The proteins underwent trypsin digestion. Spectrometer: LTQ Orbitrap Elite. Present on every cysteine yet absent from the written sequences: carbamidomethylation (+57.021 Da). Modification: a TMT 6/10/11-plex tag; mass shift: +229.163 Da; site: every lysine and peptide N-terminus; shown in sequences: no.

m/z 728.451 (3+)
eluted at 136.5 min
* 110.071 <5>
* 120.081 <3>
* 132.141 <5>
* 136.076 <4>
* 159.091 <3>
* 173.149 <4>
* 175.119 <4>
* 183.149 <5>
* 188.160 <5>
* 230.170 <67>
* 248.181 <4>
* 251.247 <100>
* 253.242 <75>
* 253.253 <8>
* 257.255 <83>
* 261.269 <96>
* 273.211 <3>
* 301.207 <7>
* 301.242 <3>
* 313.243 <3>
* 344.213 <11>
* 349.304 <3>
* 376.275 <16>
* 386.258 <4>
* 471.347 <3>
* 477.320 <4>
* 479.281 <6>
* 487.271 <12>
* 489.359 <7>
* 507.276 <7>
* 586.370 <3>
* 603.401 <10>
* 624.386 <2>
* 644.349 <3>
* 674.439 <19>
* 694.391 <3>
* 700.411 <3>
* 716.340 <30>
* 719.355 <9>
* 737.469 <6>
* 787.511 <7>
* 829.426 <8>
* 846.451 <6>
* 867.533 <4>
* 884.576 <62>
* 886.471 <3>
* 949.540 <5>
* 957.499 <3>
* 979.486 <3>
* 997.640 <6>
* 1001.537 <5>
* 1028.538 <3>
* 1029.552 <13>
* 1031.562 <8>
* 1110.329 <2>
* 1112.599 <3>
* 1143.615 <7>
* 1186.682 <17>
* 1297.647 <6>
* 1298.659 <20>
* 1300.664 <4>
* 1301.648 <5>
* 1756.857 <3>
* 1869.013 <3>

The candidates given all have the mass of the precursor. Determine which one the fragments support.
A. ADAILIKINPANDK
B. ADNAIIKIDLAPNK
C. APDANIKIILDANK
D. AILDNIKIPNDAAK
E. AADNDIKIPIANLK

E
b and y ions matched to peaks: 4 for A, 3 for B, 2 for C, 3 for D and 10 for E.

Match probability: 0.99
Ion assignments:
- 376.275: y(1)
- 489.359: y(2)
- 603.401: y(3)
- 674.439: y(4)
- 884.576: y(6)
- 301.207: b(1)
- 487.271: b(3)
- 716.340: b(5)
- 829.426: b(6)
- 1186.682: b(7)
- 471.347: y(2)-H2O
- 586.370: y(3)-NH3
- 273.211: a(1)
- 230.170: whole tag